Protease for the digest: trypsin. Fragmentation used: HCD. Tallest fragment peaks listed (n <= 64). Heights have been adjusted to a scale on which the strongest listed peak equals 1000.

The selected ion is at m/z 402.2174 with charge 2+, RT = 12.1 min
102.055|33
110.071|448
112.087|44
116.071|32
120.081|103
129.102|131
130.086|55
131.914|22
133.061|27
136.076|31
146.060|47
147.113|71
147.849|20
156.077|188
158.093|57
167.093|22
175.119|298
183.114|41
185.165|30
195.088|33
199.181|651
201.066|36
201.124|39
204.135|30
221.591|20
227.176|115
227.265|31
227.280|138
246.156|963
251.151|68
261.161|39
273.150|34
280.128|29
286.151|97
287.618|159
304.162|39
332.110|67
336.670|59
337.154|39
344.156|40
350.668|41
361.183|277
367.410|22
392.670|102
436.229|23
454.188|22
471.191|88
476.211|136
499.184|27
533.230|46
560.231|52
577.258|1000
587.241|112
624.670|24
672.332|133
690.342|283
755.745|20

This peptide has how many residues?
The peptide is 7 residues long.

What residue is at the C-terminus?
Arginine, R.

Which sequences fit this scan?
LLTDDAR
Conf.: firm, 99%

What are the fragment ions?
immonium R-NH3 (112.087) | y1-NH3 (158.093) | y1 (175.119) | a2 (199.181) | b2 (227.176) | y2 (246.156) | y5-H2O++ (280.128) | int(TDD) (332.110) | y6-H2O++ (336.670) | y3-NH3 (344.156) | y3 (361.183) | y4 (476.211) | y5-NH3 (560.231) | y5 (577.258) | y6-H2O (672.332) | y6 (690.342)

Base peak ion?
The ion y5 accounts for m/z 577.258: the last 5 residues (TDDAR), charge 1+.

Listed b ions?
b2.